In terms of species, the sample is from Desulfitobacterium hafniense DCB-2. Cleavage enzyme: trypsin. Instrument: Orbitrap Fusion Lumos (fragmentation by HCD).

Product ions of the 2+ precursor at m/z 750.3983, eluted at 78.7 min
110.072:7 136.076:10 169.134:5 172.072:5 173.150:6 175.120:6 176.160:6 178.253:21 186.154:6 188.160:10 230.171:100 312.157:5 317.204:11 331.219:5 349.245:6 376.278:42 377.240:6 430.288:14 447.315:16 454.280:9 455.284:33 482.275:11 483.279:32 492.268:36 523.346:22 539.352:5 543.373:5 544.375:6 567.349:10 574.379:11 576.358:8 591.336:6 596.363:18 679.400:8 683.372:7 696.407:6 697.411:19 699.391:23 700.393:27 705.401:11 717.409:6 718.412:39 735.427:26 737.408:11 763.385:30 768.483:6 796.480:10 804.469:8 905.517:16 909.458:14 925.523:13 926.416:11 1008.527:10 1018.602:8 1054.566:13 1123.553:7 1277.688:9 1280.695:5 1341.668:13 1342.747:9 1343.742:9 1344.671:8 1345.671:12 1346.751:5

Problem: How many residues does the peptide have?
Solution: Residues: 9.

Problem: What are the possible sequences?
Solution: [+229.1629]-FDVGDM[+31.9898]PTK[+229.1629] (probable)

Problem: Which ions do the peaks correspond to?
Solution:
| m/z | ion |
|---|---|
| 376.278 | y1 |
| 574.379 | y3 |
| 737.408 | y4 |
| 909.458 | y6 |
| 1008.527 | y7 |
| 1123.553 | y8 |
| 377.240 | b1 |
| 492.268 | b2 |
| 591.336 | b3 |
| 763.385 | b5 |
| 926.416 | b6 |
| 349.245 | a1 |
| 230.171 | whole tag |

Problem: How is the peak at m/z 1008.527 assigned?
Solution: m/z 1008.527 = y7; the last 7 residues (VGDMPTK), charge 1+.

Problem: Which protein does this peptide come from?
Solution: 3-oxoacyl-[acyl-carrier-protein] synthase 2 (Dhaf_3814, B8FRS0), residues 41 to 49.

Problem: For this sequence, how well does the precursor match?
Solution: Against the calculated m/z of 750.3944, the error is +5.1 ppm.